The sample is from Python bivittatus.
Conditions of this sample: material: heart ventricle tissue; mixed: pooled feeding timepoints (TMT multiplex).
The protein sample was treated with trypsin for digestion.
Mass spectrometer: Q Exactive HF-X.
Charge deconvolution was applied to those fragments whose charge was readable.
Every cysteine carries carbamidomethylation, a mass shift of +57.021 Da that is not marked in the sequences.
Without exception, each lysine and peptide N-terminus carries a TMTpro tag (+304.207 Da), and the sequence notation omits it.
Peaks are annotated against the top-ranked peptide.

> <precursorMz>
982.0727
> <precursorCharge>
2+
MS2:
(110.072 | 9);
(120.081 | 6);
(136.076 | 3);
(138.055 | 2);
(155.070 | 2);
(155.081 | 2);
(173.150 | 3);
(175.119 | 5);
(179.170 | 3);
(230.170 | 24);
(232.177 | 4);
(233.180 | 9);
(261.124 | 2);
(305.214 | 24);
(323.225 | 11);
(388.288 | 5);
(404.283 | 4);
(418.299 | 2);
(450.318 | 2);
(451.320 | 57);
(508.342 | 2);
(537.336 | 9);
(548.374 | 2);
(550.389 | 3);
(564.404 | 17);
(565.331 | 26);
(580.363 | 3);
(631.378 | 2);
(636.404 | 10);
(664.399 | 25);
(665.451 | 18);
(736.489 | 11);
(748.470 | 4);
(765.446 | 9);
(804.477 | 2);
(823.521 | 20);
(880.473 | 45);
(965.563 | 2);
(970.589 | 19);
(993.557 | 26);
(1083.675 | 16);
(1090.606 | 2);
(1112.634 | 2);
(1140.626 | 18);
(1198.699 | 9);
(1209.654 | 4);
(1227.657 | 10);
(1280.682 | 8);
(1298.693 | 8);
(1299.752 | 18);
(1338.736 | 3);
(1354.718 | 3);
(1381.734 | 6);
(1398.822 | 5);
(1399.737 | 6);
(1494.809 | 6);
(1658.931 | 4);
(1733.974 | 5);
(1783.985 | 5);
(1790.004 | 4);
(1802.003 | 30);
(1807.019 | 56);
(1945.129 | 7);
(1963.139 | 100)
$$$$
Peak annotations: 451.320: y(1) | 564.404: y(2) | 665.451: y(3) | 736.489: y(4) | 823.521: y(5) | 970.589: y(6) | 1083.675: y(7) | 1198.699: y(8) | 1299.752: y(9) | 1398.822: y(10) | 565.331: b(2) | 664.399: b(3) | 765.446: b(4) | 880.473: b(5) | 993.557: b(6) | 1140.626: b(7) | 1227.657: b(8) | 1298.693: b(9) | 1399.737: b(10) | 1209.654: b(8)-H2O | 1280.682: b(9)-H2O | 1381.734: b(10)-H2O | 1494.809: b(11)-H2O | 537.336: a(2) | 636.404: a(3) | 965.563: a(6) | 1112.634: a(7) | 1963.139: parent | 120.081: immonium F | 136.076: immonium Y | 305.214: intact tag
Possible sequences:
1) PYVTDLFSATLK, 0.99
Molecular formula: C80[13C]14H149N15[15N]4O25
Precursor error: -0.7 ppm
Explained intensity: 71%
Cleavages seen: 10 of 11
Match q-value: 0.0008
Source protein: Cullin-associated NEDD8-dissociated protein 1-like (LOC103051252, A0A9F5MQ10)
Protein positions: 564-575